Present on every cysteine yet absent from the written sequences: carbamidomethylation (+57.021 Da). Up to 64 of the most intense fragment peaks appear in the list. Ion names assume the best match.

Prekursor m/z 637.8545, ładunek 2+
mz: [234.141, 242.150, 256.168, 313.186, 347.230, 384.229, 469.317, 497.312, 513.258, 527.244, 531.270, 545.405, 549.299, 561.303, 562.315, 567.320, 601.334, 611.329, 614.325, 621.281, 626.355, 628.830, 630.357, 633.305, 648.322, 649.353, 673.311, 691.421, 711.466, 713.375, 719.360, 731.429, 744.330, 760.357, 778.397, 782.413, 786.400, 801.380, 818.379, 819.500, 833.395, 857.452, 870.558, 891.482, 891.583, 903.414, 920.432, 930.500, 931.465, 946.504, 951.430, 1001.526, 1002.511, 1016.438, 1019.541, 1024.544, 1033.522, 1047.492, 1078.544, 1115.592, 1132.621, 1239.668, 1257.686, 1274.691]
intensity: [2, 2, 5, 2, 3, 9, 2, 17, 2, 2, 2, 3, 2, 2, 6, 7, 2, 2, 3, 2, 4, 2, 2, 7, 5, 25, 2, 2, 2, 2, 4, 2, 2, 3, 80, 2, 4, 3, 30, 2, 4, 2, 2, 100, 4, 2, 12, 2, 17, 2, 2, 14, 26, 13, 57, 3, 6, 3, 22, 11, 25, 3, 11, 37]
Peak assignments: 234.141 = y2 +SK, 347.230 = y3 +I, 562.315 = y5 +NT, 649.353 = y6 +S, 778.397 = y7 +E, 891.482 = y8 +L, 1019.541 = y9 +Q, 1132.621 = y10 +L, 256.168 = b3 +AAL, 384.229 = b4 +Q, 497.312 = b5 +L, 626.355 = b6 +E, 713.375 = b7 +S, 1001.526 = y9-18, 1002.511 = y9-17, 1115.592 = y10-17, 1024.544 = b10-17, 469.317 = a5, 242.150 = int. LQ, 313.186 = int. ALQ
First choice: AALQLESNTISK (0.99)
Modified residues: none
Formula: C54H95N15O20
Calculated mass: 1273.6878 Da
Residues whose order the peaks leave open: N8-T9, S11-K12

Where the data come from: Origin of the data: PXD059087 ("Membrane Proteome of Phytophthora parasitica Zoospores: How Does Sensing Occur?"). The sample derives from Phytophthora nicotianae. The study asks which membrane proteins of Phytophthora parasitica zoospores could mediate environmental sensing, and whether they are polarized between flagella and cell body. Flagella and cell bodies were separated by vortexing, enriched for membrane proteins, gel-fractionated into bands and analysed by label-free LC-MS/MS in four biological replicates per fraction. Conditions of this sample: material: zoospore flagella membrane fraction; time: zoospore stage; medium: V8 liquid medium, then 2% water agar for 7 days, zoospores released in water; extract: membrane-enriched (Mem-PER), SDS-PAGE gel band in-gel tryptic digest. Digestion: trypsin. What were the spectra measured on? timsTOF Pro.